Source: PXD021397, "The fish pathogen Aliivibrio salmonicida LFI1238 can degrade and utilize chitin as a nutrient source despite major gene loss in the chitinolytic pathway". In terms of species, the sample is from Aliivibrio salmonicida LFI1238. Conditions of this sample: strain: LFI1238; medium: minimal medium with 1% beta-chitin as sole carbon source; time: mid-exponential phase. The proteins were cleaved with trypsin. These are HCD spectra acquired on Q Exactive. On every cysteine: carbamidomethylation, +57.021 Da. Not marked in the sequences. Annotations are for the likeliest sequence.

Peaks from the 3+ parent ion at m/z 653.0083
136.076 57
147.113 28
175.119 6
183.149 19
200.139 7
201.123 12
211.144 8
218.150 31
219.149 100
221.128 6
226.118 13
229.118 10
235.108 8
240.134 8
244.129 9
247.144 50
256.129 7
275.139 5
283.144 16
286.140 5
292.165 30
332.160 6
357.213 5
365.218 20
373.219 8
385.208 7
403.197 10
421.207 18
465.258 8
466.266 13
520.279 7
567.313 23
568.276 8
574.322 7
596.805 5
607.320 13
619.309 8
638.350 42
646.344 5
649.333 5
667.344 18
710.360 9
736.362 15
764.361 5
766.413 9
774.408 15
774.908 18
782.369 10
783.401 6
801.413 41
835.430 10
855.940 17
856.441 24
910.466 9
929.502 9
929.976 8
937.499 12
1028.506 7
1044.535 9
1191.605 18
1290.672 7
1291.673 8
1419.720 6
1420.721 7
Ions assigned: y(1) +K 147.113, y(2) +A 218.150, y(3) +F 365.218, y(4) +T 466.266, y(5) +T 567.313, y(6) +A 638.350, y(7) +Y 801.413, y(8) +K 929.502, y(8)^2 465.258, y(9) +D 1044.535, y(10) +F 1191.605, y(11) +V 1290.672, y(12) +E 1419.720, y(12)^2 710.360, y(13)^2 +K 774.408, y(14)^2 +Y 855.940, b(2) +VF 247.144, b(5) +YKE 667.344, b(6) +V 766.413, b(8) +FD 1028.506, y(2)-18 200.139, y(2)-17 201.123, y(7)-18 783.401, b(5)-18 649.333, a(2) 219.149, internal EV 229.118, internal YA 235.108, internal DK 244.129, internal YK 292.165, internal KEV 357.213, internal YKE-18 403.197, internal YKE 421.207, internal YKEV 520.279, internal FYKE 568.276, immonium Y 136.076, y(13)^2 M+1 774.908, y(14)^2 M+1 856.441, y(11) M+1 1291.673, y(12) M+1 1420.721
Ranking:
1. VFYKEVFDKYATTFAK | high, 99%
Mods: none
Molecular formula: C96H137N19O25
Precursor error: -0.1 ppm
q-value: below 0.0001
Protein match: Isocitrate dehydrogenase [NADP] (icd, B6EIM0)
Location: 275-290
Measured neutral mass: 1956.003 Da
Order not fixed by the main ion series: V1-F2